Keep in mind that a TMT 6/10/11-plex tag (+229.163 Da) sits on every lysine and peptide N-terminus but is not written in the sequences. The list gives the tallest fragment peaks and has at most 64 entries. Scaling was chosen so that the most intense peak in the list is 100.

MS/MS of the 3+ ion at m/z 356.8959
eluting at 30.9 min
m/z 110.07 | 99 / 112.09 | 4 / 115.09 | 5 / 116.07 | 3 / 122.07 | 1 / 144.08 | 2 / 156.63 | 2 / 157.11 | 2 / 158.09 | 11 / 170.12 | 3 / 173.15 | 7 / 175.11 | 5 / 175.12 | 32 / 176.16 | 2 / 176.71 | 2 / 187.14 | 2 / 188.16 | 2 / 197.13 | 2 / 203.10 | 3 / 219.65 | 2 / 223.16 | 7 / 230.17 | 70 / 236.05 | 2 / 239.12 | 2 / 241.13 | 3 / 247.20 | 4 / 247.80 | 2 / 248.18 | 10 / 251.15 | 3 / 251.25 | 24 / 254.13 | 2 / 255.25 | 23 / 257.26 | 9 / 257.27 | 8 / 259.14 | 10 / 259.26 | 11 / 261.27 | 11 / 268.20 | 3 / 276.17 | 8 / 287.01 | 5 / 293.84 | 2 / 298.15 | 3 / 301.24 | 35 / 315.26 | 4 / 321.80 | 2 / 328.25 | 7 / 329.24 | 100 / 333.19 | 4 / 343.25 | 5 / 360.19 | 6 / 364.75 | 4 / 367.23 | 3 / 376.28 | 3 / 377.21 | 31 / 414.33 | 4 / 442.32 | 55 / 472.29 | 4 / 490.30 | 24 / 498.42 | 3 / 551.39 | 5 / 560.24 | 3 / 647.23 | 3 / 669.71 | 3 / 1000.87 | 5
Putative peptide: VLHITTR
Probability: 0.99
Modifications: only the fixed ones
Molecular formula: C45[13C]4H86N13[15N]O12
Monoisotopic mass: 1067.6654 Da
Precursor error: +0.4 ppm
Bonds covered: 6 of 6
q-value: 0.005
Ions assigned: {"y1": 175.12, "y2": 276.17, "y3": 377.21, "y4": 490.30, "b1": 329.24, "b2": 442.32, "y1-H2O": 157.11, "y1-NH3": 158.09, "y2-NH3": 259.14, "y3-NH3": 360.19, "y4-H2O": 472.29, "a1": 301.24, "a2": 414.33, "a3": 551.39, "TT-CO internal": 175.11, "TT internal": 203.10, "LH-CO internal": 223.16, "LH internal": 251.15, "imm(H)": 110.07, "imm(R-NH3)": 112.09, "tag ion": 230.17}

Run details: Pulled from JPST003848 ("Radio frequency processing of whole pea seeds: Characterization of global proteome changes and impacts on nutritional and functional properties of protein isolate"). Organism(s): Lathyrus oleraceus subsp. oleraceus. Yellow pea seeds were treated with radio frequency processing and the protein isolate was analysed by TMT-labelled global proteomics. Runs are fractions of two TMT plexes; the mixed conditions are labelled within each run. The digesting enzyme was trypsin. For these measurements the instrument was Q Exactive.